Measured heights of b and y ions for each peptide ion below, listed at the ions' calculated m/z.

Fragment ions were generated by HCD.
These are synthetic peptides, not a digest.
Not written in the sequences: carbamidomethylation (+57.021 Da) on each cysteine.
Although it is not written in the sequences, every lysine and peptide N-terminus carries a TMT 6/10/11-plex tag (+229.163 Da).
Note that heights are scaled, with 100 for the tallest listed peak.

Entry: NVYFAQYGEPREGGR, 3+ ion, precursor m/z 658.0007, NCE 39
> [175.119, 19] <y1>
> [232.140, 2] <y2>
> [287.656, 2] <y5^2>
> [289.162, 27] <y3>
> [336.183, 100] <y6^2>
> [344.213, 39] <b1>
> [418.204, 13] <y4>
> [429.215, 3] <y8^2>
> [443.282, 47] <b2>
> [510.746, 4] <y9^2>
> [574.776, 2] <y10^2>
> [606.345, 48] <b3>
> [610.294, 6] <y11^2>
> [671.358, 11] <y6>
> [683.829, 5] <y12^2>
> [753.413, 28] <b4>
> [765.360, 9] <y13^2>
> [777.899, 1] <b11^2>
> [814.894, 5] <y14^2>
> [824.450, 16] <b5>
> [842.420, 2] <b12^2>
> [857.422, 2] <y8>
> [899.442, 4] <b14^2>
> [952.509, 8] <b6>
> [1020.486, 1] <y9>
> [1172.594, 1] <b8>
> [1219.581, 1] <y11>
> [1301.636, 1] <b9>

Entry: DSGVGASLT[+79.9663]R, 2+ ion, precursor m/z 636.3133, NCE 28
> [175.119, 100] <y1>
> [345.197, 41] <b1>
> [432.229, 9] <b2>
> [489.251, 6] <b3>
> [588.319, 42] <b4>
> [645.341, 16] <b5>
> [716.378, 26] <b6>
> [803.410, 17] <b7>
> [916.494, 16] <b8>
> [927.430, 10] <y9>

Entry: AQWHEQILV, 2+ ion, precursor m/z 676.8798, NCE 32
> [231.170, 2] <y2>
> [376.706, 9] <b4^2>
> [429.266, 2] <b2>
> [441.227, 28] <b5^2>
> [505.256, 100] <b6^2>
> [561.798, 39] <b7^2>
> [615.345, 5] <b3>
> [618.340, 10] <b8^2>
> [752.404, 6] <b4>
> [881.447, 6] <b5>
> [1009.505, 2] <b6>